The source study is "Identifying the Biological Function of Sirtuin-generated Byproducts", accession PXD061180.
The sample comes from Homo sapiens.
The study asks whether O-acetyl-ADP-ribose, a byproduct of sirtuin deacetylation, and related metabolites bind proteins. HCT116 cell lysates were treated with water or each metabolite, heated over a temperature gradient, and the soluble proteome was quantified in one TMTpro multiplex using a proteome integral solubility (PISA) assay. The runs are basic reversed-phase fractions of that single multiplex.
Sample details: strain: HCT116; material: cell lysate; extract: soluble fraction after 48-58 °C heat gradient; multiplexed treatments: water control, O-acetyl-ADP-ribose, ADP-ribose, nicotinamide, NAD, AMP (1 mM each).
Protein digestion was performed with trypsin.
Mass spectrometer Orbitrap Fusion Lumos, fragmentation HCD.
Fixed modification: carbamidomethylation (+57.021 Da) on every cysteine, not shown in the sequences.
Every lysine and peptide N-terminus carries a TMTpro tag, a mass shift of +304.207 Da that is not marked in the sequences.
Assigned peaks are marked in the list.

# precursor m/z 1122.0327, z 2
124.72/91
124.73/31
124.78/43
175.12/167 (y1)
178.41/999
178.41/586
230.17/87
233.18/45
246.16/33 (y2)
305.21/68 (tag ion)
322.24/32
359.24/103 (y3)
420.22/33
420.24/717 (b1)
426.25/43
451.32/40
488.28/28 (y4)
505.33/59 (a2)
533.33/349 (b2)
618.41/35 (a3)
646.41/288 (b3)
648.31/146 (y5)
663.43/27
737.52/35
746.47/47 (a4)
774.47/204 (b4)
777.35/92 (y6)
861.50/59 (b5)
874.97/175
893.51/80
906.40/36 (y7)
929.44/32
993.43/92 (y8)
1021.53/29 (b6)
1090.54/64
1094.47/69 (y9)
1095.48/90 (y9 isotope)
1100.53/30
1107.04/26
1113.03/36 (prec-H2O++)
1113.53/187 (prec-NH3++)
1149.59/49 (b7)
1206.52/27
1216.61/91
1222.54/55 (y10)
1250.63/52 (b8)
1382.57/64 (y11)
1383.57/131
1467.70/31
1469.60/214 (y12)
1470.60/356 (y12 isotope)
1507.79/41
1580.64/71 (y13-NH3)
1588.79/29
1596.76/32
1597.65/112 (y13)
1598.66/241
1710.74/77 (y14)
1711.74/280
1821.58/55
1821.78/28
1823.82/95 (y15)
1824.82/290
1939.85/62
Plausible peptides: {"DILQSCQTSEECELAR": 0.99}
Modified residues: only the fixed ones; Precursor mass error: -1.0 ppm; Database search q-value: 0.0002; Organism: Homo sapiens; Order not shown by the fragments: none